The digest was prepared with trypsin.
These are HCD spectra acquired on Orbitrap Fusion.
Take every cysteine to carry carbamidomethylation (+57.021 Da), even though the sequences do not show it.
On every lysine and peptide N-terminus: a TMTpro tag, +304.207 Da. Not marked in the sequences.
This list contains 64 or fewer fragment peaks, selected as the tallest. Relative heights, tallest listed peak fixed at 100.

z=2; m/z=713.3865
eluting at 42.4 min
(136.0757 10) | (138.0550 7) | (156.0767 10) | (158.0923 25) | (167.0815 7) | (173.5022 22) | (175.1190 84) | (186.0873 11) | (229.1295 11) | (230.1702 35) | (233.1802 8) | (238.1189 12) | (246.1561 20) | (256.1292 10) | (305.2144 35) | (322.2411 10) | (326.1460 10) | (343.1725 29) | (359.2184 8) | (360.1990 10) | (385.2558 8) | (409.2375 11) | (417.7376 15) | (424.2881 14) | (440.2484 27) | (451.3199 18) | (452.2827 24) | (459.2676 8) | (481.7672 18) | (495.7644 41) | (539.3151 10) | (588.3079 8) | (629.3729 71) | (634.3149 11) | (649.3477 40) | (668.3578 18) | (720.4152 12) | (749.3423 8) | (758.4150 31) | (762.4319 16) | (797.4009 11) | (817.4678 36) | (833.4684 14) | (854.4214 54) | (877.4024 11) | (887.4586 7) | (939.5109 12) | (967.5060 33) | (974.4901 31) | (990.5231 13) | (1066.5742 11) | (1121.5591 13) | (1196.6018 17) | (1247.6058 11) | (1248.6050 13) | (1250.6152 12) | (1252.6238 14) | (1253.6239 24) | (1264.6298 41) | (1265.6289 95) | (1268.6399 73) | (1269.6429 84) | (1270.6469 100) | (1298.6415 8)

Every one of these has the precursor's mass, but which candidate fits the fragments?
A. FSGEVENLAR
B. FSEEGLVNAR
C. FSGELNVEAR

Best fit: B
In terms of matched b and y ions, the counts are 6 for A, 15 for B and 7 for C.

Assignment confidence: 99%
Fragment ions:
- y1-NH3, 158.0923
- y1, 175.1190
- y2-NH3, 229.1295
- y2, 246.1561
- tag ion, 305.2144
- y3-NH3, 343.1725
- y3, 360.1990
- a1, 424.2881
- b1, 452.2827
- y4, 459.2676
- b2, 539.3151
- y6, 629.3729
- b3, 668.3578
- y7, 758.4150
- b4, 797.4009
- b5, 854.4214
- y8, 887.4586
- a6, 939.5109
- b6, 967.5060
- y9, 974.4901
- b7, 1066.5742
Likely co-fragmented peptide: AASDIAM[Oxidation]TELPPTHPIR (3+, m/z 714.05): y3 385.2558, b4 649.3477, y6 720.4152, b5 762.4319, y7 817.4678, b6 833.4684